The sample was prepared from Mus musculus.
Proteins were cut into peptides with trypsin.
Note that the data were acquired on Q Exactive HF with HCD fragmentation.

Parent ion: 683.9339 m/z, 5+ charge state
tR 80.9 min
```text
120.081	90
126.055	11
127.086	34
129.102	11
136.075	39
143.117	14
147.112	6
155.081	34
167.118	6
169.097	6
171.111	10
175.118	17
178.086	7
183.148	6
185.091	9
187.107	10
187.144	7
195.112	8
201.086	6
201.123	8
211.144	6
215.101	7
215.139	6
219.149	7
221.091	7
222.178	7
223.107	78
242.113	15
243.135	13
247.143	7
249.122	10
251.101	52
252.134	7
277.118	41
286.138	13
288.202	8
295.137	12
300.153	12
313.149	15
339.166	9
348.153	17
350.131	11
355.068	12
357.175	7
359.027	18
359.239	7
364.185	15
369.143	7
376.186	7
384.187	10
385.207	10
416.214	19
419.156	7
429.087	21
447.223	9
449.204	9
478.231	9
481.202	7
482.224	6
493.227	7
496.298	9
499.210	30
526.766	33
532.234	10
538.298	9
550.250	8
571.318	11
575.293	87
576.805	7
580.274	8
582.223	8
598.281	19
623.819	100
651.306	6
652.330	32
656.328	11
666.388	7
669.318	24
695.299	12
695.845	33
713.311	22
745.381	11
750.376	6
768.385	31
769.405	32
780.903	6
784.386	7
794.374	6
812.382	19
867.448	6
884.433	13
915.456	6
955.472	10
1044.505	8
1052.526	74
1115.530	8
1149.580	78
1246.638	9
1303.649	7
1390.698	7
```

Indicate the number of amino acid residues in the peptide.
Peptide length = 32 residues.

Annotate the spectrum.
ion	m/z
y1	175.118
y2	288.202
y3	359.239
y4	496.298
y5	656.328
y6	769.405
y6^2	385.207
y7	884.433
y8	955.472
y9	1052.526
y9^2	526.766
y10	1149.580
y10^2	575.293
y11	1246.638
y11^2	623.819
y11^3	416.214
y12	1303.649
y12^2	652.330
y13	1390.698
y13^2	695.845
y14^2	745.381
y15^2	780.903
b2	251.101
b3	364.185
b4	493.227
b5	550.250
b6	713.311
b7	812.382
b5-H2O	532.234
b6-H2O	695.299
b7-H2O	794.374
a2	223.107
a7	784.386
internal GP-CO	127.086
internal VA-CO	143.117
internal GP	155.081
internal PP-CO	167.118
internal PA	169.097
internal VA	171.111
internal PS	185.091
internal VS	187.107
internal PP	195.112
internal EA	201.086
internal DV	215.101
internal IE-CO	215.139
internal VF-CO	219.149
internal GY	221.091
internal SGP	242.113
internal IE	243.135
internal VF	247.143
internal FE-CO	249.122
internal GPP	252.134
internal FE	277.118
internal ADV	286.138
internal PSQ-H2O	295.137
internal IEG	300.153
internal PSQ	313.149
internal SGPP	339.166
internal FEA	348.153
internal EGY	350.131
internal ADVA	357.175
internal VFE	376.186
internal PSQA	384.187
internal YVPS	447.223
internal EGYV	449.204
internal PPPAD	478.231
internal PSQAD	499.210
internal PSQADV	598.281
imm F	120.081
imm Y	136.075

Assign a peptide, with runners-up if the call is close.
SYIEGYVPSQADVAVFEAVSGPPPADLC[Carbamidomethyl]HALR (99%)

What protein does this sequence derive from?
Elongation factor 1-beta (Eef1b, O70251), residues 23 to 54.

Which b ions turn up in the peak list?
b2, b3, b4, b5, b6 and b7.